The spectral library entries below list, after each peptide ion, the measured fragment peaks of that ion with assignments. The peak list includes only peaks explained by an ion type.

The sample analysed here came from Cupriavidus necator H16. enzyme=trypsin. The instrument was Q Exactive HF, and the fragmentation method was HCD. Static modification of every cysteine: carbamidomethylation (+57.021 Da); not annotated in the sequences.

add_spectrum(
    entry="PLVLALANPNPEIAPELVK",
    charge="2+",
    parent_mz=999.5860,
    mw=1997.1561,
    x=np.array([147.113,183.149,185.128,211.144,212.103,213.160,227.103,228.170,246.181,282.181,282.217,284.197,298.213,310.212,340.187,359.265,369.250,395.301,397.281,411.224,423.296,438.199,439.255,466.338,494.334,551.284,585.361,607.418,622.320,650.461,656.398,678.455,764.502,769.482,775.471,792.498,995.577,1109.623,1206.674,1303.700,1320.717,1391.754,1504.838,1575.875,1688.957]),
    ab=np.array([37,157,36,407,48,28,52,31,34,55,29,56,37,497,73,41,36,85,34,48,239,35,35,132,503,41,463,279,80,47,284,220,29,75,57,124,299,59,999,38,366,350,175,137,64]),
    label=["y1","a2","int LA","b2","int NP","int LV","int PE","y2-H2O","y2","int IAP","a3","int VLA","int LAL","b3","int PEI","y3","int LALA","a4","int LVLA","int PEIA","b4","int PNPE","int PELV","a5","b5","int PNPEI","y5","b6","int PNPEIA","a7","y6","b7","a8","y7","b8-NH3","b8","y9","y10","y11","y12-NH3","y12","y13","y14","y15","y16"]
)
Reliability: 99%